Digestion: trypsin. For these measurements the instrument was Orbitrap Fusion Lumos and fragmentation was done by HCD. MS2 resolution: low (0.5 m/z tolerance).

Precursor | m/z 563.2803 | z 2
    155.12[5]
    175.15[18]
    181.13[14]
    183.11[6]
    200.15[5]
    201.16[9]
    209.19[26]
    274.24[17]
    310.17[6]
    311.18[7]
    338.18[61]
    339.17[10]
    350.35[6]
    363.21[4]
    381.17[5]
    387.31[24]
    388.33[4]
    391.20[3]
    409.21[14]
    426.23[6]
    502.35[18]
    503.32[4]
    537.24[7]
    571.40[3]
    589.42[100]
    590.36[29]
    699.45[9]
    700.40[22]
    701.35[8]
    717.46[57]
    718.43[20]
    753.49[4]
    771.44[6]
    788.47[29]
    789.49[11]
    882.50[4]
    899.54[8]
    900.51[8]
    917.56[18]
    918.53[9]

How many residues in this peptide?
The peptide has 10 residues.

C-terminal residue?
R = arginine.

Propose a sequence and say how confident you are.
[Gln->pyro-Glu]-QPEAQSDIVR 99%

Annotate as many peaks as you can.
y1 = 175.15, y2 = 274.24, y3 = 387.31, y4 = 502.35, y5 = 589.42, y6 = 717.46, y7 = 788.47, y8 = 917.56, b2 = 209.19, b3 = 338.18, b4 = 409.21, b5 = 537.24, y5-18 = 571.40, y6-18 = 699.45, y6-17 = 700.40, y6-18^2+ = 350.35, y7-17 = 771.44, y8-18 = 899.54, b4-18 = 391.20, a2 = 181.13, a3 = 310.17, a4 = 381.17, y3 isotope = 388.33, y4 isotope = 503.32, y5 isotope = 590.36, y6-17 isotope = 701.35, y6 isotope = 718.43, y7 isotope = 789.49, y8 isotope = 918.53